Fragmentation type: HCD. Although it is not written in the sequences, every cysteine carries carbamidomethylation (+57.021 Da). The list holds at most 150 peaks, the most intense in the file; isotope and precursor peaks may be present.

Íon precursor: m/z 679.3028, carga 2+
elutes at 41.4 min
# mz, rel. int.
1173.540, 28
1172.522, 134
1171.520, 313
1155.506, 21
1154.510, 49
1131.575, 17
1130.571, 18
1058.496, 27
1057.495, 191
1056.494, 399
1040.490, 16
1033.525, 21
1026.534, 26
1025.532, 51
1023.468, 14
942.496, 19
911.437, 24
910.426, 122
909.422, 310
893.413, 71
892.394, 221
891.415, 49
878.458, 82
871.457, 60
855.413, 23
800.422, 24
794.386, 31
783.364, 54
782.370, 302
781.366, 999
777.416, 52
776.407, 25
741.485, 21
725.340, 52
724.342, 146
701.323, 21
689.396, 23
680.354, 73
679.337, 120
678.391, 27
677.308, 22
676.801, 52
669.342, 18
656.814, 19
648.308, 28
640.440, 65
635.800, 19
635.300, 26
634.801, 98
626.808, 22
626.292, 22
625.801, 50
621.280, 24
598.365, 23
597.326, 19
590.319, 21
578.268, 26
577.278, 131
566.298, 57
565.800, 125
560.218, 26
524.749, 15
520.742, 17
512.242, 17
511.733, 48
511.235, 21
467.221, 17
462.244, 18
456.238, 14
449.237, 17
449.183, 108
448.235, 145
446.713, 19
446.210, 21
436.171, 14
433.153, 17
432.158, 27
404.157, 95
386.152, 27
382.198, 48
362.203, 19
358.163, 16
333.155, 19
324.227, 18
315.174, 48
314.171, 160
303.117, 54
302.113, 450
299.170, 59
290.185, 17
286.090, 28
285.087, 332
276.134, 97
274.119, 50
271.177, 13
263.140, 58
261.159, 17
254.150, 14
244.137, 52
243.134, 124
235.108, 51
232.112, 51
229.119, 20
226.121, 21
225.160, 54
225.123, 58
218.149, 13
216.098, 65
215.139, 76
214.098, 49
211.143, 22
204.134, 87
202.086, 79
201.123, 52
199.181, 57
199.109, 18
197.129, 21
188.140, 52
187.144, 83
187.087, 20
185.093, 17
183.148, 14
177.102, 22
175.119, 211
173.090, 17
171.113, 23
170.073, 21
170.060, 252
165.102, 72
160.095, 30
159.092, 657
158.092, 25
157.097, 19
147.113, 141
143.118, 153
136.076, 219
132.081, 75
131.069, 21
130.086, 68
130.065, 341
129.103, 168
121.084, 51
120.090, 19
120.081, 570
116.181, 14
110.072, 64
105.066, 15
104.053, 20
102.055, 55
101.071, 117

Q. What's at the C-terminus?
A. The residue is arginine (R).

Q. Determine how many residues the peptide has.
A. The peptide is 10 residues long.

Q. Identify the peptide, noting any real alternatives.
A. WDFQGFECIR
Conf.: 99%

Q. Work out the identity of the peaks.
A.
y1	175.119
y3	448.235
y4	577.278
y5	724.342
y6	781.366
y7	909.422
y8	1056.494
y9	1171.520
b2	302.113
b3	449.183
y1-17	158.092
y2-17	271.177
y7-18	891.415
y7-17	892.394
y7-18^2	446.210
y9-17	1154.510
b4-17	560.218
a2	274.119
internal FQ	276.134
internal FQG	333.155
imm. Q	101.071
imm. E	102.055
imm. F	120.081
imm. W	159.092
imm. F M+1	121.084
imm. W M+1	160.095
b2 M+1	303.117
y7-18^2 M+1	446.713
y3 M+1	449.237
y5 M+1	725.340
y6 M+1	782.370
y7 M+1	910.426
y7 M+2	911.437
y8 M+1	1057.495
y8 M+2	1058.496
y9-17 M+1	1155.506
y9 M+1	1172.522

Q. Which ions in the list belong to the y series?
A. y1, y3, y4, y5, y6, y7, y8 and y9.

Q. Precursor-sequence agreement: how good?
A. Calculated m/z 679.3033 implies an error of -0.8 ppm.

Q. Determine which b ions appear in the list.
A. b2 and b3.